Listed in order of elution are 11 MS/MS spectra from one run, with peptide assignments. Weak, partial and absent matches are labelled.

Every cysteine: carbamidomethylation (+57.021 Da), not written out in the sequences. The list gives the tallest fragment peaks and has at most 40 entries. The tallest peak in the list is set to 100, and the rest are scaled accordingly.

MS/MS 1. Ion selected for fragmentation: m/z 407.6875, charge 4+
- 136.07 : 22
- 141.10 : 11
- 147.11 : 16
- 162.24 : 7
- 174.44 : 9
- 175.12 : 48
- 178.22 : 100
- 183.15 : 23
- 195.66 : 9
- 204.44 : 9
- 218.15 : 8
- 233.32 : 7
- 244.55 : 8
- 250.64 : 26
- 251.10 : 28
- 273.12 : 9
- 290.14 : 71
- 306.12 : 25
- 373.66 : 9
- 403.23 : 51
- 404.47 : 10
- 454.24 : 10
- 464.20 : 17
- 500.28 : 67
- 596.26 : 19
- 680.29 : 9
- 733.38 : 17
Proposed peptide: EGHWSK[GG]ECPIDR
Assignment confidence: 90%
Peak assignments:
175.12  y1
250.64  y4^2+
273.12  y2-NH3
290.14  y2
306.12  b3-H2O
403.23  y3
500.28  y4

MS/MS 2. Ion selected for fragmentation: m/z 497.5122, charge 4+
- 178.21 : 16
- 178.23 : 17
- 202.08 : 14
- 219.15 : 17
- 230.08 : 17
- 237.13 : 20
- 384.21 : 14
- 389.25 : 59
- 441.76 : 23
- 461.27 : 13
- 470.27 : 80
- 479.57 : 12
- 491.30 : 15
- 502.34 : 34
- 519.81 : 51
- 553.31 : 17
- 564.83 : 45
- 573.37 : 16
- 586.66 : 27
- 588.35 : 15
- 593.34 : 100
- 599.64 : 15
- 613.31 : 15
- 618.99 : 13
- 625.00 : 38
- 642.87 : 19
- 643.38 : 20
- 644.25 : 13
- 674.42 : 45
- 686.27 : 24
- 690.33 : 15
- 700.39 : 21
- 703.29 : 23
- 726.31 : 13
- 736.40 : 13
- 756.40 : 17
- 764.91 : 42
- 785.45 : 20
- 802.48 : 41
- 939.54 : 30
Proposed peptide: NDTKEDVFVHQTAIK[GG]K
Assignment confidence: 90%
Not ruled out: NDTKEDVFVHQTAIKK[GG] (prob. 5%)
Localization is not certain.
Peak assignments (first sequence):
202.08  a2
230.08  b2
237.13  internal VH
389.25  y2
461.27  y7-H2O^2+
470.27  y7^2+
502.34  y3
519.81  y8^2+
573.37  y4
586.66  y14^3+
593.34  y9^2+
625.00  y15^3+
642.87  y10^2+
643.38  y10^2+ 13C
674.42  y5
686.27  b6-NH3
700.39  y11^2+
703.29  b6
756.40  y12-NH3^2+
764.91  y12^2+
785.45  y6-NH3
802.48  y6
939.54  y7

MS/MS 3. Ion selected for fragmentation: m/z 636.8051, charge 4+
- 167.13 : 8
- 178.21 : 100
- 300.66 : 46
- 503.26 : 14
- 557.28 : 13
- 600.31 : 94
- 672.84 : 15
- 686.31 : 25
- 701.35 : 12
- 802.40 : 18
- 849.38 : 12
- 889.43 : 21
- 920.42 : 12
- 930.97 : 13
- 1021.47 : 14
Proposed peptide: GKADGGAEYATYQTK[GG]STTPAEQR
Assignment confidence: 90%
Peak assignments:
300.66  y5^2+
503.26  y4
557.28  b7
600.31  y5
686.31  b8
701.35  y6
802.40  y7
849.38  b9
889.43  y8
920.42  b10
1021.47  b11

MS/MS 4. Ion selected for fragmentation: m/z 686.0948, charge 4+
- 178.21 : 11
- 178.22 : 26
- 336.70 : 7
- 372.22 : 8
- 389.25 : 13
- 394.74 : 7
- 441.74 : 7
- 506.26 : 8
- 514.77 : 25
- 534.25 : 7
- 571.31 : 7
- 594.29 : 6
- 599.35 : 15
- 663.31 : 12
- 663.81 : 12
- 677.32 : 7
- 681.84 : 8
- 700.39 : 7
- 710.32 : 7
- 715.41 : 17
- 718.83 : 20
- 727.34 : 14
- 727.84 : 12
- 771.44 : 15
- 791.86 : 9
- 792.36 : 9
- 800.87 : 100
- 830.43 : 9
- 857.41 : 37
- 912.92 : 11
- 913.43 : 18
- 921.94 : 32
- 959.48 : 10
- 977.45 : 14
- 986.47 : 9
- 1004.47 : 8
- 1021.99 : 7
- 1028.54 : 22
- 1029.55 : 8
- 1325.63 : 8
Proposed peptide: KKDQVTAQEIFQDNHEDGPTAK[GG]K
Assignment confidence: 70%
Not ruled out: KKDQVTAQEIFQDNHEDGPTAKK[GG] (prob. 25%)
Localization is not certain.
Peak assignments (first sequence):
372.22  b3
389.25  y2
441.74  b8-NH3^2+
506.26  b9-NH3^2+
514.77  b9^2+
534.25  y13^3+
571.31  b10^2+
599.35  b5
663.31  y11^2+
663.81  y11^2+ 13C
681.84  precursor-NH3^4+
700.39  b6
715.41  y6
718.83  y12-NH3^2+
727.34  y12^2+
771.44  b7
791.86  y13-H2O^2+
792.36  y13-NH3^2+
800.87  y13^2+
830.43  y7
857.41  y14^2+
912.92  y15-H2O^2+
913.43  y15-NH3^2+
921.94  y15^2+
959.48  y8
977.45  y16-NH3^2+
1028.54  b9
1325.63  y11

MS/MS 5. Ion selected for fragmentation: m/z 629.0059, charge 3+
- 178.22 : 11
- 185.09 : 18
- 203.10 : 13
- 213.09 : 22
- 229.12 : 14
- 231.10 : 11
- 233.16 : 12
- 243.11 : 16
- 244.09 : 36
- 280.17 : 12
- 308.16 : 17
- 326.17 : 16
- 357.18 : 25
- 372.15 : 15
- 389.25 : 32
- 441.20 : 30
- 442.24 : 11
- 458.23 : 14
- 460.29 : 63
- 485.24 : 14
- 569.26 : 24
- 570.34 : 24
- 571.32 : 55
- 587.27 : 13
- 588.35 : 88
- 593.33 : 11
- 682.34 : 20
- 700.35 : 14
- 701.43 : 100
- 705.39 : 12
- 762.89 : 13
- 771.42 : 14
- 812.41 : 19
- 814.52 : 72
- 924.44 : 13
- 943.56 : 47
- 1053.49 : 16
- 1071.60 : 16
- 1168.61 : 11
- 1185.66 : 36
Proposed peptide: ETLDQINQELIQAK[GG]K
Assignment confidence: 99%
Peak assignments:
203.10  a2
213.09  b2-H2O
229.12  internal LD
231.10  b2
243.11  internal NQ
244.09  internal DQ
326.17  b3-H2O
357.18  internal LDQ
372.15  internal NQE
389.25  y2
441.20  b4-H2O
442.24  internal QAK[GG]
458.23  internal TLDQ
460.29  y3
485.24  internal INQE
569.26  b5-H2O
570.34  y4-H2O
571.32  y4-NH3
587.27  b5
588.35  y4
593.33  y9^2+
682.34  b6-H2O
700.35  b6
701.43  y5
705.39  y11-NH3^2+
771.42  y12^2+
814.52  y6
924.44  b8-H2O
943.56  y7
1053.49  b9-H2O
1185.66  y9

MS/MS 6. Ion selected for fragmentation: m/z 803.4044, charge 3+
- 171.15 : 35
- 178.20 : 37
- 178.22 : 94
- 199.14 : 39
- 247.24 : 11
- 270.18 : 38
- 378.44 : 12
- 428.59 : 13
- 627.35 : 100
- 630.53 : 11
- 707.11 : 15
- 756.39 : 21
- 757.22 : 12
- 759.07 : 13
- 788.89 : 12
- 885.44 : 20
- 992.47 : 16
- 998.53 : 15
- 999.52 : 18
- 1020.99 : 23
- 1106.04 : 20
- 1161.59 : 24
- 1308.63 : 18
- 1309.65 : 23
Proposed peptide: VVAVSDGETK[GG]FYLEEPPGTQK
Assignment confidence: 90%
Peak assignments:
171.15  a2
199.14  b2
270.18  b3
627.35  y6
756.39  y7
885.44  y8
998.53  y9
1161.59  y10
1308.63  y11
1309.65  y11 13C

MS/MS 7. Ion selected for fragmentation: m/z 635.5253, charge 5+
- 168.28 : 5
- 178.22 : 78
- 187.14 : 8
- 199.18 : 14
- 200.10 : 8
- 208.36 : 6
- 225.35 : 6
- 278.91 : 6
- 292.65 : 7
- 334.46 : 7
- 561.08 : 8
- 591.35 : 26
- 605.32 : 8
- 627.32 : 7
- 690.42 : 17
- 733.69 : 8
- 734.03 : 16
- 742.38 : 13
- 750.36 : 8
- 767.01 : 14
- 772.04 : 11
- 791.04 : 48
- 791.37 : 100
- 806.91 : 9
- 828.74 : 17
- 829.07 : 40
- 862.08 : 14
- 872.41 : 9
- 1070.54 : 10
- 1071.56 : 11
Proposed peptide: KVTYVVIGDGRDEEIAAK[GG]QHNMPFWR
Assignment confidence: 90%
Peak assignments:
591.35  b5
605.32  y4
690.42  b6
733.69  y17^3+
734.03  y17^3+ 13C
750.36  y11^2+
772.04  y18^3+
791.04  y19^3+
791.37  y19^3+ 13C
806.91  y12^2+
828.74  y20^3+
829.07  y20^3+ 13C

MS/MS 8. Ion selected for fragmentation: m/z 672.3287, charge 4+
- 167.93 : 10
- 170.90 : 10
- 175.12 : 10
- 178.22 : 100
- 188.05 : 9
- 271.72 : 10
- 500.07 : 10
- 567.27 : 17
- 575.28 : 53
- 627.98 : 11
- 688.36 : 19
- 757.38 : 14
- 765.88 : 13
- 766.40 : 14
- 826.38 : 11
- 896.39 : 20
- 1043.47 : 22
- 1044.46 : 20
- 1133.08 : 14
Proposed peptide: HGICVVDDFLGK[GG]ETGQQIGDEVR
Assignment confidence: 90%
Peak assignments:
175.12  y1
567.27  b5
575.28  y5
688.36  y6
757.38  y13-NH3^2+
765.88  y13^2+
896.39  b8
1043.47  b9

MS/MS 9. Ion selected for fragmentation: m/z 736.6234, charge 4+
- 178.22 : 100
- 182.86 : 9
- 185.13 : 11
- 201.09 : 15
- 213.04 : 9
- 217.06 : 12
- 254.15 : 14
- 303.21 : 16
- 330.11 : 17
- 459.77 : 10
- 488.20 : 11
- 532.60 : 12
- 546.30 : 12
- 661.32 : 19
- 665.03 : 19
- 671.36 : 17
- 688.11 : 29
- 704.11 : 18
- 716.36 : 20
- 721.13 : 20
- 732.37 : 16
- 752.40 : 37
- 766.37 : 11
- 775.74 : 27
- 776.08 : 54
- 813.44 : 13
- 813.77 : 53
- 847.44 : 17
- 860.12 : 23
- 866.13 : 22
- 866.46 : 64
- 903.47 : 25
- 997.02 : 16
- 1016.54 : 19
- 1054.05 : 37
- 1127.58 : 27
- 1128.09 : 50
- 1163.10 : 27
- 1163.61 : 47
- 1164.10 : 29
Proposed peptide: [Acetyl]-ASM[Oxidation]GTLAFDEYGRPFLIIK[GG]DQDRK
Assignment confidence: 90%
Peak assignments:
201.09  b2
303.21  y2
330.11  b3-H2O
546.30  y4
661.32  y5
732.37  precursor-NH3^4+
775.74  y18^3+
776.08  y18^3+ 13C
813.44  y19^3+
866.13  y21^3+
866.46  y21^3+ 13C
903.47  y6
1016.54  y7
1054.05  y16^2+
1127.58  y17^2+
1128.09  y17^2+ 13C
1163.10  y18^2+
1163.61  y18^2+ 13C

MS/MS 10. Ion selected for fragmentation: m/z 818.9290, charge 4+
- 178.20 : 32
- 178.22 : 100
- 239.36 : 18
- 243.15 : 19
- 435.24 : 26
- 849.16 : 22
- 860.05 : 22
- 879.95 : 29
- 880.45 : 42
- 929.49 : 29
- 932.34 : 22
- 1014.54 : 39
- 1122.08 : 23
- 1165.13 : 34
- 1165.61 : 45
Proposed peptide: ETQAINSSLSTLGLVIMALSNK[GG]ESHVPYR
Assignment confidence: 60%
Peak assignments:
435.24  y3
879.95  y14^2+
880.45  y14^2+ 13C
929.49  y15^2+
1014.54  y17^2+
1165.13  y20^2+

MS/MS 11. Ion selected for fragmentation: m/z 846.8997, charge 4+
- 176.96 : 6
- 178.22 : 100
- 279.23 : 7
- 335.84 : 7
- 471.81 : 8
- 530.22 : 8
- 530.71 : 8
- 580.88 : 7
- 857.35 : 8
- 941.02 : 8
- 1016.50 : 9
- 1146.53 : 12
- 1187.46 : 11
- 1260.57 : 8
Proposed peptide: HSADVMSEMAQIAEALLQAGANPNMQDSK[GG]GR
Assignment confidence: 60%
Peak assignments:
530.22  b10^2+
530.71  b10^2+ 13C
857.35  b8
1146.53  y9
1260.57  y10

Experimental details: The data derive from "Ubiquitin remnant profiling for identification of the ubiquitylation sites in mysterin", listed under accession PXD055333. Sample origin: Homo sapiens. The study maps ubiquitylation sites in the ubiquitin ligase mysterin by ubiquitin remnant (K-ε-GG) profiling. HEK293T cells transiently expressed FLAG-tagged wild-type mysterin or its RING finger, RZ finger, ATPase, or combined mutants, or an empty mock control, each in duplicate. Sample conditions: strain: HEK293T; material: cells; genotype: mysterin wild type overexpression; extract: K-ε-GG ubiquitin remnant peptide enrichment. The protease here was trypsin. The spectra come from Orbitrap Fusion Lumos, and fragmentation was by HCD.